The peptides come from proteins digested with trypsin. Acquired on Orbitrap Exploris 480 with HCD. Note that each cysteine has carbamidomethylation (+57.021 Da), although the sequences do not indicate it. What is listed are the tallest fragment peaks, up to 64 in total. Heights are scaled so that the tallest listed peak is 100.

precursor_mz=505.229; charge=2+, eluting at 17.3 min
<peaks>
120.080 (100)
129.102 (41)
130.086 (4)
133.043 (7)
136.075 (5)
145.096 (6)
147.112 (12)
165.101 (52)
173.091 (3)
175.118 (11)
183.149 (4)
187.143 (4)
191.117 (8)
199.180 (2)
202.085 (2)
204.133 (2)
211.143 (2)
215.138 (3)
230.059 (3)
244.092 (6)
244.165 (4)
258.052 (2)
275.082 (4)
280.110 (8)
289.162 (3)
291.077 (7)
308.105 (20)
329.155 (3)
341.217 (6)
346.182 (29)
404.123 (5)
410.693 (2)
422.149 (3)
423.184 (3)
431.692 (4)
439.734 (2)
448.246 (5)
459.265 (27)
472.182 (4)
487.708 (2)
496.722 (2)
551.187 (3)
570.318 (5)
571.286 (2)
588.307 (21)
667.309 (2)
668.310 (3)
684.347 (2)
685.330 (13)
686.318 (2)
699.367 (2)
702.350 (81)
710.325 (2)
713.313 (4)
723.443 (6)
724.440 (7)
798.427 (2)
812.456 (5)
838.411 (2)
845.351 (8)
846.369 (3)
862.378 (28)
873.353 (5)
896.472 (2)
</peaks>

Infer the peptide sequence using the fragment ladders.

For the precursor at m/z 505.229 in charge state 2+, the neutral mass is 1008.443 Da.

y ions in order from the C-terminus, measured from water plus a proton (19.018):
y1 175.118: +156.100 = R
y2 289.162: +114.044 = N
y3 346.182: +57.020 = G
y4 459.265: +113.083 = L/I
y5 588.307: +129.042 = E
y6 702.350: +114.043 = N
y7 862.378: +160.028 = C(+57.02)
Gap from the last y ion to MH+: 147.07 = F

From a start of one proton (1.007), the b ions read from the N-terminal end:
b2 308.105: +307.098 = maybe C(+57.02) + F; order not shown
b3 422.149: +114.044 = N
b4 551.187: +129.038 = E

The spectrum matches FCNEIGNR, whose calculated mass is 1008.445 Da. Caveat: nothing in these steps tells L from I.

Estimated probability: 0.99
Fragment ions: imm(F) at 120.080, imm(C(cam)) at 133.043, y1 at 175.118, internal-NE at 244.092, internal-CN at 275.082, a2 at 280.110, y2 at 289.162, b2 at 308.105, y3-NH3 at 329.155, y3 at 346.182, internal-CNE at 404.123, b3 at 422.149, y7-NH3^2 at 423.184, y7^2 at 431.692, y4 at 459.265, b4 at 551.187, y5-NH3 at 571.286, y5 at 588.307, y6 at 702.350, y7-NH3 at 845.351, y7 at 862.378